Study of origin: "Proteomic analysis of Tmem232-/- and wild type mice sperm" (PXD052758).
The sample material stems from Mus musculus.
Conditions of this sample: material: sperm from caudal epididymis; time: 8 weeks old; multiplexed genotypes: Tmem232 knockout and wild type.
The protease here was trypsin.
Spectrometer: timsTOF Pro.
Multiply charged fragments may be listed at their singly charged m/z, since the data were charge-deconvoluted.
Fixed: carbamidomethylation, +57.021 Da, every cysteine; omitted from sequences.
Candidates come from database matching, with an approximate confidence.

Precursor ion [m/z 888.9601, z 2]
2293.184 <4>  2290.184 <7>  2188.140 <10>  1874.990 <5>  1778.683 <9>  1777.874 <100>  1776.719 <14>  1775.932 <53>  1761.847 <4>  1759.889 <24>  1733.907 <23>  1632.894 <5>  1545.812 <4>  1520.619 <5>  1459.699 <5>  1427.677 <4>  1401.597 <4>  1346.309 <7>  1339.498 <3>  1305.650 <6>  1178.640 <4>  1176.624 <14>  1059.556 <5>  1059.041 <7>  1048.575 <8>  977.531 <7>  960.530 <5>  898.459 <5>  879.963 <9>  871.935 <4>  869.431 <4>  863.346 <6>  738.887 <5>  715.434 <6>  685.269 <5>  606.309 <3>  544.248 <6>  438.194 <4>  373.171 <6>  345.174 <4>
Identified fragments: 715.43 (y7), 977.53 (y9), 1048.58 (y10), 1176.62 (y11), 738.89 (y13^2)
Possible identities:
  AQTK(+43.01)EQADFAIEALAK (prob. 35%)
  another sequence or form (prob. 65%)